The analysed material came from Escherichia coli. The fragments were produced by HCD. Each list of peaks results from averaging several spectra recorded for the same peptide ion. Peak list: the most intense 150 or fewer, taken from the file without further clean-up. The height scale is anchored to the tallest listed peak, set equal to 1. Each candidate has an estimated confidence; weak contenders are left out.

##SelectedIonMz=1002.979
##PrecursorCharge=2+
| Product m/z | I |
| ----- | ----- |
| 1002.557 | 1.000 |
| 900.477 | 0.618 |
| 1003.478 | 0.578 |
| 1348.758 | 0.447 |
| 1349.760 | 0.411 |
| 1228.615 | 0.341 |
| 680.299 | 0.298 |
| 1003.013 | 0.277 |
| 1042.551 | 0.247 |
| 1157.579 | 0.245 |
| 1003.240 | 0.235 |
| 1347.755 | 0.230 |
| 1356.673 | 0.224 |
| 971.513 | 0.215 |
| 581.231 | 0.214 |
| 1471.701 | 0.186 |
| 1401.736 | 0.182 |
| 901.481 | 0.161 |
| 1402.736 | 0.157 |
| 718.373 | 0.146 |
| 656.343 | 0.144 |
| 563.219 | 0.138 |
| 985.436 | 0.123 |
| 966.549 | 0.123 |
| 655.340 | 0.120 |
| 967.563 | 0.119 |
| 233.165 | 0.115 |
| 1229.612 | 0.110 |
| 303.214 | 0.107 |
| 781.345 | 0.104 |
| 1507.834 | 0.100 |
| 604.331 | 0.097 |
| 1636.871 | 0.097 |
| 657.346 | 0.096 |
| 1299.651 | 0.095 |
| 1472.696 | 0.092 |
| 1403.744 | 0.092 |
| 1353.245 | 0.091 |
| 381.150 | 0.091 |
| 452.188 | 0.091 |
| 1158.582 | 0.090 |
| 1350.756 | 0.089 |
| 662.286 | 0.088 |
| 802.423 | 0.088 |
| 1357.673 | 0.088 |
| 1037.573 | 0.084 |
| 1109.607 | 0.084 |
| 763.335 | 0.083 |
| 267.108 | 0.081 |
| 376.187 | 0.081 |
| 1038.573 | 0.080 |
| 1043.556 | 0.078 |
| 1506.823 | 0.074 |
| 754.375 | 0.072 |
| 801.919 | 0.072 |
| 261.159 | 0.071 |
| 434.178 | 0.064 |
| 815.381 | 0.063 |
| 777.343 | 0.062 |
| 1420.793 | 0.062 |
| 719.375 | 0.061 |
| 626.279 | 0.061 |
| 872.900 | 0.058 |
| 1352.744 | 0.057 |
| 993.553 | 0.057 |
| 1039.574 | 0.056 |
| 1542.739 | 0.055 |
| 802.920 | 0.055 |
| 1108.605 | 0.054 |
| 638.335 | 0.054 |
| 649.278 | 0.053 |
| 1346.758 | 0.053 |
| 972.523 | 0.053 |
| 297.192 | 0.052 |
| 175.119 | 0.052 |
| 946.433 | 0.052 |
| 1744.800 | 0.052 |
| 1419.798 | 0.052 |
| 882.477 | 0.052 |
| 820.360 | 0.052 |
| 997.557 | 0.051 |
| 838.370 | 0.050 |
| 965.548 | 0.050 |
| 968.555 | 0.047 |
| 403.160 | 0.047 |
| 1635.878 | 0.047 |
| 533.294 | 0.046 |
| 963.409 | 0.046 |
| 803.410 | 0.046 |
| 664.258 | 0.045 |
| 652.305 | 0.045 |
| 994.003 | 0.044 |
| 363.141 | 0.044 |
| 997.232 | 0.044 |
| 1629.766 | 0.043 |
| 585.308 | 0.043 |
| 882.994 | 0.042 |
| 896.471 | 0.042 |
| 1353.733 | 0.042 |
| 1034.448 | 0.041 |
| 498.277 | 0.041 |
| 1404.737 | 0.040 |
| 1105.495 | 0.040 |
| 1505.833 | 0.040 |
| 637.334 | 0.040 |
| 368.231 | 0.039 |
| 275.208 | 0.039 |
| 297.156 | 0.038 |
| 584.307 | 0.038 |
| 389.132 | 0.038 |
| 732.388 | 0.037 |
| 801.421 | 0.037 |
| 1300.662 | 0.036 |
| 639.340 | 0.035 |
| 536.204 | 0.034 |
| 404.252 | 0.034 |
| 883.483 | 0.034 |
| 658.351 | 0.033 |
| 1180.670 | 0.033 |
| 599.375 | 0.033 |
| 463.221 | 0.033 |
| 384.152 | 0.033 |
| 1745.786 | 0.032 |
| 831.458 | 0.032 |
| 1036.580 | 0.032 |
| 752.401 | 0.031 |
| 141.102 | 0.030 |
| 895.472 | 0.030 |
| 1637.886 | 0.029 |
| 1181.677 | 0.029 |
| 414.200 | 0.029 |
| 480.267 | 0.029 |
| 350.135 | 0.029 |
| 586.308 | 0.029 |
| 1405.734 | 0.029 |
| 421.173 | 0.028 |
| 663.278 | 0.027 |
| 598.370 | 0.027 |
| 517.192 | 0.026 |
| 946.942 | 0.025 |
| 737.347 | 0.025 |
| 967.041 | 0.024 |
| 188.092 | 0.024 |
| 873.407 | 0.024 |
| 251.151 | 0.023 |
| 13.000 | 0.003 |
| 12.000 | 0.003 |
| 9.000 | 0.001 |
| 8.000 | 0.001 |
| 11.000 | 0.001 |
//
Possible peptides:
  IFDSADGAADAAPAQAEEKK: 99%
Modified residues: none
Chemical formula: C85H133N23O33
Explained intensity: 32%
Bond coverage: 17 of 19
Protein: Dihydrolipoyllysine-residue acetyltransferase component of pyruvate dehydrogenase complex (aceF, P06959)
Residues: 73-92
Organism: Escherichia coli
Residues whose order the peaks leave open: P13-A14
Annotation:
mz,ion
233.165,a2
261.159,b2
275.208,y2
297.156,int. PAQ
350.135,int. FDS
376.187,b3
389.132,int. DSAD
404.252,y3
421.173,int. FDSA
463.221,b4
533.294,y4
604.331,y5
626.279,int. PAQAEE
649.278,b6
732.388,y6
777.343,b8
815.381,y17^2
872.900,y18^2
873.407,y18^2+i
882.477,y8-H2O
883.483,y8-H2O+i
900.477,y8
901.481,y8+i
946.433,y19^2
946.942,y19^2+i
963.409,b10
971.513,y9
972.523,y9+i
1034.448,b11
1042.551,y10
1043.556,y10+i
1157.579,y11
1158.582,y11+i
1228.615,y12
1229.612,y12+i
1299.651,y13
1300.662,y13+i
1356.673,y14
1357.673,y14+i
1471.701,y15
1472.696,y15+i
1542.739,y16
1629.766,y17
1744.800,y18
1745.786,y18+i